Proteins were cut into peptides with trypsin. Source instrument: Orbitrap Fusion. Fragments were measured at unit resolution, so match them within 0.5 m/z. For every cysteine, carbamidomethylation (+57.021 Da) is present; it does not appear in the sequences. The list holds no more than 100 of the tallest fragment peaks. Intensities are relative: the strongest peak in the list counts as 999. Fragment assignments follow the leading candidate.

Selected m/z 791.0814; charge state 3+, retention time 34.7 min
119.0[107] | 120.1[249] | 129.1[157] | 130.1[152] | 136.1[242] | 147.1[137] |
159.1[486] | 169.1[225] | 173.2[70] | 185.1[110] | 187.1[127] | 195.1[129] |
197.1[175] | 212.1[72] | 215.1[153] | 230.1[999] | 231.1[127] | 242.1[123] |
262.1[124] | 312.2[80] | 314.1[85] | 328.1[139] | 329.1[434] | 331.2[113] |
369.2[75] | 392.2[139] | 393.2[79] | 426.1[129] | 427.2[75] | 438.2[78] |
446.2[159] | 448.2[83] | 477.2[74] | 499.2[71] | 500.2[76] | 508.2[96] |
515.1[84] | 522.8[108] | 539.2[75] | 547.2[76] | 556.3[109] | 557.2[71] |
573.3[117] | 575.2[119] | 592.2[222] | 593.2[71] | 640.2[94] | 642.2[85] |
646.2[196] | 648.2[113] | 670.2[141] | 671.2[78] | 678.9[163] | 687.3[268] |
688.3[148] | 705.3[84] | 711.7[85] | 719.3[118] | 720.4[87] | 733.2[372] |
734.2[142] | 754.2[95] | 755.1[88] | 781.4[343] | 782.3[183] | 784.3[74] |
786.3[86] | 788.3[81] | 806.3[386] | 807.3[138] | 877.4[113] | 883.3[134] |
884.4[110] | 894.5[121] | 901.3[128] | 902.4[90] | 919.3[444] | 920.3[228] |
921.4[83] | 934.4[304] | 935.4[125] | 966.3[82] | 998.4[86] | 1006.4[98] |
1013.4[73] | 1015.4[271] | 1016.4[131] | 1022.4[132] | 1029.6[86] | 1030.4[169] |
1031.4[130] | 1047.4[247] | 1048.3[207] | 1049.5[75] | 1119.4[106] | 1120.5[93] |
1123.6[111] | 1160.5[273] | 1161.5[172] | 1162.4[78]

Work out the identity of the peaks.
mz,ion
120.1,imm F
147.1,y1
159.1,imm W
212.1,b2-H2O
230.1,b2
242.1,y2-H2O
314.1,y3-NH3
329.1,b3
331.2,y3
426.1,b4
446.2,y4
539.2,b5
575.2,y5
640.2,b6
646.2,y6
678.9,y12++
733.2,y7
734.2,y7 13C
754.2,b7
883.3,b8-H2O
901.3,b8 or y8-H2O
919.3,y8
920.3,y8 13C
998.4,b9-NH3
1015.4,b9
1016.4,b9 13C
1022.4,y18++
1030.4,y9-NH3
1031.4,y9-NH3 13C
1047.4,y9
1048.3,y9 13C
1160.5,y10
1161.5,y10 13C

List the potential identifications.
1. TQVPLTNFNPVLQWSAEDALK [0.99]

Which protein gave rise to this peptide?
AP-2 complex subunit alpha (AP-2alpha, P91926, Drosophila melanogaster), residues 747 to 767; the same sequence is also encoded elsewhere (other genes: 1).

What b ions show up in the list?
b2, b3, b4, b5, b6, b7 and b9.

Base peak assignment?
m/z 230.1: b2, the first 2 residues (TQ), charge 1+.